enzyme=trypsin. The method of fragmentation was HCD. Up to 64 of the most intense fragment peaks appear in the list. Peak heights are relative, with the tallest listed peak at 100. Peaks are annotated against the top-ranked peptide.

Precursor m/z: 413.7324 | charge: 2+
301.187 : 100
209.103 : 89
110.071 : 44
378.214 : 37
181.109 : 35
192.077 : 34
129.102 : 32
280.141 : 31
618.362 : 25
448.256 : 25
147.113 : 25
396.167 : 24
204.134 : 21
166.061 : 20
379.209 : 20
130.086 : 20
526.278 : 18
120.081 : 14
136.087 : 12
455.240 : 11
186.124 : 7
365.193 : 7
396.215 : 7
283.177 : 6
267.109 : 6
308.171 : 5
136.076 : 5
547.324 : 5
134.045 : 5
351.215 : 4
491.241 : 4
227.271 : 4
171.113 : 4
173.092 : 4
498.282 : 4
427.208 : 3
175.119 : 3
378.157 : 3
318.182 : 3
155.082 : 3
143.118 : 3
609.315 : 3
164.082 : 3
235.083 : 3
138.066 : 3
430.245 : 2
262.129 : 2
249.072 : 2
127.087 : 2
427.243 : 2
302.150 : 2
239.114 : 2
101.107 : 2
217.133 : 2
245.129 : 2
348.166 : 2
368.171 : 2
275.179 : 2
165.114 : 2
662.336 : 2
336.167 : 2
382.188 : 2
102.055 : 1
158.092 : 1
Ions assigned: 147.113 y1, 204.134 y2, 301.187 y3, 448.256 y4, 547.324 y5, 618.362 y6, 378.214 y7(2+), 209.103 b2, 280.141 b3, 379.209 b4, 526.278 b5, 129.102 y1-H2O, 130.086 y1-NH3, 186.124 y2-H2O, 283.177 y3-H2O, 430.245 y4-H2O, 262.129 b3-H2O, 662.336 b7-H2O, 181.109 a2, 351.215 a4, 498.282 a5, 127.087 int. PG-CO, 143.118 int. AV-CO, 155.082 int. PG, 171.113 int. AV, 217.133 int. FP-CO, 245.129 int. FP, 302.150 int. FPG, 308.171 int. HAV, 318.182 int. AVF, 455.240 int. HAVF, 101.107 imm K, 110.071 imm H, 120.081 imm F
Best hit: AHAVFPGK
How sure: 99%
PTMs: none; Elemental formula: C39H59N11O9; Mass error: +0.6 ppm; Intensity explained: 78%; Bonds covered: 7 of 7; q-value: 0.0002; Measured neutral mass: 825.450 Da; Peptide ends: one end was not made by the enzyme; Residues the ladder does not order: none